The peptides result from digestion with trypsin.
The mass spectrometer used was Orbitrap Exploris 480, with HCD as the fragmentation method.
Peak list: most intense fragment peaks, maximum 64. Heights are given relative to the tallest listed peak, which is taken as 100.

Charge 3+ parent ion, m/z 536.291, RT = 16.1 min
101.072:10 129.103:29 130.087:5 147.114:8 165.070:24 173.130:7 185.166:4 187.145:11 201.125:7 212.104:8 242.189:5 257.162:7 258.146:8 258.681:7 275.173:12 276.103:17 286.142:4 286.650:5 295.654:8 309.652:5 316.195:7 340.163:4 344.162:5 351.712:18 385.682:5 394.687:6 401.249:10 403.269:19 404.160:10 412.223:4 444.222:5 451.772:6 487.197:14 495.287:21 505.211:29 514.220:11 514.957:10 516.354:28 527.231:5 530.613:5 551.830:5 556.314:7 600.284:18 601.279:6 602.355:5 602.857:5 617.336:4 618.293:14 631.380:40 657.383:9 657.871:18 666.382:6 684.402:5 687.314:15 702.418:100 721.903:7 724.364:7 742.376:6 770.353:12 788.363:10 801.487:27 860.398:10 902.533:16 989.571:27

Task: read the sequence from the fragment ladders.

Precursor m/z 536.291, charge 3+, neutral mass 1605.851 Da.

y series read C-terminus first; origin at water plus a proton (19.018):
y1 147.114: +128.096 = K
y2 275.173: +128.059 = Q
y3 403.269: +128.096 = K
y4 516.354: +113.085 = L/I
y5 631.380: +115.026 = D
y6 702.418: +71.038 = A
y7 801.487: +99.069 = V
y8 902.533: +101.046 = T
y9 989.571: +87.038 = S
MH+ minus the last y ion: 617.29 = unidentified residues

b series, reading in from the N-terminus, initial value a proton (1.007):
b2 276.103: +275.096 = tentatively M(+15.99) + Q, order unknown
b3 404.160: +128.057 = Q
b4 505.211: +101.051 = T
b5 618.293: +113.082 = L/I

That gives <gap 275.096>QTLSTVADLKQK; these steps do not settle the rest. L is written for L/I.

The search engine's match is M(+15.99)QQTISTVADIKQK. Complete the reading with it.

275.096: M(+15.99)Q, 275.094 by calculation
Total: 1605.840 Da calculated, 1605.851 Da from the precursor.

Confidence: 99%
Peak labels: y6 702.418, y5 631.380, y1-18 129.103, b4 505.211, y4 516.354, y7 801.487, y9 989.571, y9^2 495.287, y3 403.269, y6^2 351.712, b5-18 600.284, y12-17^2 657.871, b2 276.103, y8 902.533, b6-18 687.314, b4-18 487.197, b5 618.293, y2 275.173, y7^2 401.249, Imm-Q 101.072, b7-18 788.363, b3 404.160, p-64^3 514.957, y12-18^2 657.383, b2-64 212.104, y1 147.114, y2-17 258.146, internal IS-28 173.130, y4^2 258.681, internal IS 201.125, y13-17^2 721.903, y2-18 257.162, y5^2 316.195, y8^2 451.772, b7-64 742.376, y12^2 666.382, y1-17 130.087, y11^2 iso1 602.857, y6-18 684.402, p-17^3 530.613, y10^2 551.830, y11^2 602.355, internal IK 242.189, b3-64 340.163, internal VAD 286.142